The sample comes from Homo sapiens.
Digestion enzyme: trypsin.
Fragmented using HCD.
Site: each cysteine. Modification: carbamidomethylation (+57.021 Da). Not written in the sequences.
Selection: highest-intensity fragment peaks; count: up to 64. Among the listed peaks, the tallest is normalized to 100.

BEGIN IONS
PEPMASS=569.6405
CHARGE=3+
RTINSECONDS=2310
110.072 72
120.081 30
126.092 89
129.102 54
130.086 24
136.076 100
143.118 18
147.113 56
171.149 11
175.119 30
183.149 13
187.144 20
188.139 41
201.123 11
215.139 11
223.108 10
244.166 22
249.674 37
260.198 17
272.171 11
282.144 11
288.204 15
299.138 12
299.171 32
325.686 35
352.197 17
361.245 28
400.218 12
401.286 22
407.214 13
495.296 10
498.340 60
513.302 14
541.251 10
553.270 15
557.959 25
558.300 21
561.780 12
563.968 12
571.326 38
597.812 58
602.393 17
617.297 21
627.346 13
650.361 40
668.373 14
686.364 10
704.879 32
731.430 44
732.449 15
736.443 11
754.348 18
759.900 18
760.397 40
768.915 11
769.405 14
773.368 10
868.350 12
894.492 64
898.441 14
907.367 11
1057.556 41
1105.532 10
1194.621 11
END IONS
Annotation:
* 110.072 = immonium H
* 129.102 = y1-H2O
* 130.086 = y1-NH3
* 136.076 = immonium Y
* 143.118 = a1
* 147.113 = y1
* 187.144 = int. TI-CO
* 215.139 = int. TI
* 260.198 = y2
* 282.144 = b2-NH3
* 299.171 = b2
* 325.686 = b5^2+
* 352.197 = int. TIH
* 361.245 = y3
* 400.218 = b3
* 407.214 = b6^2+
* 495.296 = b4-H2O
* 513.302 = b4
* 553.270 = b8^2+
* 563.968 = p-NH3^3+
* 597.812 = y9^2+
* 602.393 = y5
* 617.297 = b9^2+
* 650.361 = b5
* 704.879 = y11^2+
* 731.430 = y6
* 759.900 = y12-H2O^2+
* 760.397 = y12-NH3^2+
* 768.915 = y12^2+
* 894.492 = y7
* 1057.556 = y8
* 1105.532 = b8
* 1194.621 = y9
Likeliest peptide: [+42.0106]-KQTIHYYEQITLK
Match confidence: firm, 99%
Alternatives: n/a
Calculated mass: 1705.9039 Da
Error: -2.5 ppm
Bond coverage: 12 of 12
Protein match: CMP-N-acetylneuraminate-beta-galactosamide-alpha-2,3-sialyltransferase 4 (ST3GAL4, Q11206)
Location: 290-302
Taxon: Homo sapiens
Neutral mass: 1705.900 Da
Order not shown by the fragments: none